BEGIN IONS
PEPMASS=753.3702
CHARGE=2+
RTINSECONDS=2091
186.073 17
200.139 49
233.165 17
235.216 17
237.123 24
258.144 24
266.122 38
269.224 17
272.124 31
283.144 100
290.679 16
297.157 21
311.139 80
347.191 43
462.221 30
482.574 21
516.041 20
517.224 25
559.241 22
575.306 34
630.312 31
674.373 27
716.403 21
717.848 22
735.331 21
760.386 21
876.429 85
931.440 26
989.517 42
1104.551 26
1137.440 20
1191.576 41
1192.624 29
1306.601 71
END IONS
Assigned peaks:
y(3): 347.19
y(4): 462.22
y(5): 575.31
y(6): 674.37
y(8): 876.43
y(9): 989.52
y(10): 1104.55
y(11): 1191.58
y(12): 1306.60
y(13)^2: 717.85
b(2): 200.14
b(5): 517.22
b(6): 630.31
b(9): 931.44
y(2)-18: 258.14
b(3)-18: 297.16
Proposed peptides:
1) AKDSDISDVLDAEK - 99%
Modified residues: none | Molecular formula: C62H104N16O27 | Bonds covered: 10 of 13 | Protein match: Peptidyl-prolyl cis-trans isomerase, PpiC-type (CT0203, Q8KFW7) | Taxon: Chlorobaculum tepidum

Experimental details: The biological source of the sample is Chlorobaculum tepidum TLS. Recorded for this sample: material: extracellular sulfur globules; time: 20 hours post incubation. Enzyme used for proteolysis: trypsin. Fragmentation = HCD.